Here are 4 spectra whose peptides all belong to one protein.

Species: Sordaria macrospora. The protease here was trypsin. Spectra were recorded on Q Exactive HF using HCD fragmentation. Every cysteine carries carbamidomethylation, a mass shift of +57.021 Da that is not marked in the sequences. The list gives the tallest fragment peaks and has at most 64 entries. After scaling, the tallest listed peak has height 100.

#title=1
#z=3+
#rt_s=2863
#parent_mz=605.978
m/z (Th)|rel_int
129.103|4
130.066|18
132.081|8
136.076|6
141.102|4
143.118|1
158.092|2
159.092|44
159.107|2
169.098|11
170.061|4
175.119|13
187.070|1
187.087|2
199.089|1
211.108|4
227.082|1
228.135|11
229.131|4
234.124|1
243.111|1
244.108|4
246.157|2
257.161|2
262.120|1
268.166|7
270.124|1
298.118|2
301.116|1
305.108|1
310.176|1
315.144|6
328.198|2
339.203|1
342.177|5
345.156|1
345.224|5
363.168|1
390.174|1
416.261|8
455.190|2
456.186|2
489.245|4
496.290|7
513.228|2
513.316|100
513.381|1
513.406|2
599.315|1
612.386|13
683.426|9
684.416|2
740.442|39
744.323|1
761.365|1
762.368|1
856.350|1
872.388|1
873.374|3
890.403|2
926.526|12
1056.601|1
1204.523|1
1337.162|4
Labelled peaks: 175.119: y1, 246.157: y2, 345.224: y3, 416.261: y4, 513.316: y5, 257.161: y5++, 612.386: y6, 683.426: y7, 740.442: y8, 926.526: y9, 228.135: b2, 342.177: b3, 489.245: b4, 761.365: b7, 890.403: b8, 1204.523: b11, 158.092: y1-NH3, 229.131: y2-NH3, 328.198: y3-NH3, 496.290: y5-NH3, 211.108: b2-NH3, 744.323: b7-NH3, 872.388: b8-H2O, 873.374: b8-NH3, 141.102: int PA-CO, 169.098: int PA, 187.070: int GE, 234.124: int NF-CO, 243.111: int QN, 244.108: int WG, 262.120: int NF, 268.166: int AVP, 301.116: int NGE, 315.144: int WGA, 339.203: int AVPA, 345.156: int NFT-H2O, 363.168: int NFT, 159.092: W immonium
Putative peptide: VQNFTNGEWGAVPAVAR (99%)

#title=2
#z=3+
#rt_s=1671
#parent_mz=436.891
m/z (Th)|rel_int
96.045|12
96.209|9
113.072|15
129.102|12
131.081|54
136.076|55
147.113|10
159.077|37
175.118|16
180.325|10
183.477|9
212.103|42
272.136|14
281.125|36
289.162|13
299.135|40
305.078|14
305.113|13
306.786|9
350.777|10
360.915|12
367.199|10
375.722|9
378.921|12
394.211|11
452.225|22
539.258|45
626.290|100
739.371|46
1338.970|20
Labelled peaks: 175.118: y1, 289.162: y2, 452.225: y3, 539.258: y4, 626.290: y5, 739.371: y6, 159.077: b2, 272.136: y2-NH3, 131.081: a2, 212.103: int PN, 281.125: int PNS-H2O, 299.135: int PNS, 136.076: Y immonium
Putative peptide: GTPNSILSSYNR (99%)

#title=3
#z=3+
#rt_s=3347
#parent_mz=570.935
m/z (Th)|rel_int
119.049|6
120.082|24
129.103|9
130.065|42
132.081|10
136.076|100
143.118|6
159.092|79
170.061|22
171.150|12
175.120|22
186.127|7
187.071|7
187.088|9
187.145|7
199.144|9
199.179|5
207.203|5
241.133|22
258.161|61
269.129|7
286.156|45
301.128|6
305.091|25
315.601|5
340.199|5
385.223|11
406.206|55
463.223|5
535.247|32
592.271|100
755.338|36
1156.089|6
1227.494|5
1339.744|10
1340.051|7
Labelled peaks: 175.120: y1, 406.206: y4, 535.247: y5, 592.271: y6, 755.338: y7, 1227.494: y11, 286.156: b2, 385.223: b3, 258.161: a2, 171.150: int VV-CO, 187.071: int GE, 199.144: int VV, 301.128: int WN, 136.076: Y immonium, 159.092: W immonium
Putative peptide: WVVVGDWNYGEGSSR (99%)

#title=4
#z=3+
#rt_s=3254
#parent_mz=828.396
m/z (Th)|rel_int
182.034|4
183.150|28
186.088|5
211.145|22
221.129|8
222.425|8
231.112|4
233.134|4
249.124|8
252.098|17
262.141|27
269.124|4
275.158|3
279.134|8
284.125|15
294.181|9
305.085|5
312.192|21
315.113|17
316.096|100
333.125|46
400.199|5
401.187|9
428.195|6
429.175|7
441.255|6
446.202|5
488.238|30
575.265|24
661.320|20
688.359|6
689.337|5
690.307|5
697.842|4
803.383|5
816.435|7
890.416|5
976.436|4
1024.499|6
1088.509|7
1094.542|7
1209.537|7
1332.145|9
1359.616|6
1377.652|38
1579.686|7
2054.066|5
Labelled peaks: 262.141: y2, 488.238: y4, 575.265: y5, 688.359: y6, 816.435: y7, 1094.542: y9, 1377.652: y12, 689.337: y12++, 1579.686: y14, 186.088: b2, 333.125: b3, 446.202: b4, 279.134: y5-H2O++, 1359.616: y12-H2O, 269.124: b3-CH4SO, 315.113: b3-H2O, 316.096: b3-NH3, 428.195: b4-H2O, 429.175: b4-NH3, 1088.509: b10-H2O, 183.150: int LP-CO, 211.145: int LP, 221.129: int TF-CO, 231.112: int TF-H2O, 249.124: int TF, 284.125: int DPA, 294.181: int PLT-H2O, 312.192: int PLT, 661.320: int PLTFSD
Putative peptide: QGM(ox)LPLTFSDPADYDKLSPEDK (99%)

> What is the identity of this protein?
Aconitate hydratase, mitochondrial (SMACR_03518, A0A8S9A201).

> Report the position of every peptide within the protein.
GTPNSILSSYNR (450-461), VQNFTNGEWGAVPAVAR (599-615), WVVVGDWNYGEGSSR (624-638), QGMLPLTFSDPADYDKLSPEDK (669-690).

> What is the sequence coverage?
That is 66 of 747 residues, so 9%.